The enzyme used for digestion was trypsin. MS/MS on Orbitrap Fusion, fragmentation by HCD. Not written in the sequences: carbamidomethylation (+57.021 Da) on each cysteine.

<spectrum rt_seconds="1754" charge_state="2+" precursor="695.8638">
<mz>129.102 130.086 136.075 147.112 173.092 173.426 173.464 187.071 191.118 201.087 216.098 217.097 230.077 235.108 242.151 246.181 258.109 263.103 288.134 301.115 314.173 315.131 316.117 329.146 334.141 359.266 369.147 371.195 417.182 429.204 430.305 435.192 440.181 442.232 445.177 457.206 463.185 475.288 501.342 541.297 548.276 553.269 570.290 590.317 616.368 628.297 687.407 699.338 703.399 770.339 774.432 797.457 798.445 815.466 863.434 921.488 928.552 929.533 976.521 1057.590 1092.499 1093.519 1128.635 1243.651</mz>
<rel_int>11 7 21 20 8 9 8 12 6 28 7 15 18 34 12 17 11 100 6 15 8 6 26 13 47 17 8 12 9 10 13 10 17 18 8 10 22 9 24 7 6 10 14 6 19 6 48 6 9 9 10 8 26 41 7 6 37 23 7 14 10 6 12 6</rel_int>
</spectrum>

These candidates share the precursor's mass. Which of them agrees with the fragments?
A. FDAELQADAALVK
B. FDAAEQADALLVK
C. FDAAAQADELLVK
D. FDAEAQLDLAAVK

The answer is FDAELQADAALVK, option A.

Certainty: almost certain, 99%
Peak annotations: 129.10 [y1-H2O+] | 130.09 [y1-NH3+] | 147.11 [y1+] | 173.09 [int AE-CO] | 187.07 [int DA] | 201.09 [int AE] | 235.11 [a2+] | 242.15 [int LQ] | 246.18 [y2+] | 258.11 [int ADA] | 263.10 [b2+] | 314.17 [int AEL] | 315.13 [int QAD] | 316.12 [int DAE] | 329.15 [int ADAA] | 334.14 [b3+] | 359.27 [y3+] | 371.20 [int ELQ] | 430.31 [y4+] | 435.19 [a4+] | 442.23 [int AELQ] | 445.18 [b4-H2O+] | 463.19 [b4+] | 501.34 [y5+] | 616.37 [y6+] | 687.41 [y7+] | 797.46 [y8-H2O+] | 798.45 [y8-NH3+] | 815.47 [y8+] | 928.55 [y9+] | 1057.59 [y10+] | 1128.64 [y11+] | 1243.65 [y12+]
Likely interfering peptide: YGITREEQDAFALDSQLK (3+, m/z 695.35): 475.29 [y4+] | 590.32 [y5+] | 703.40 [y6+] | 1092.50 [b9+]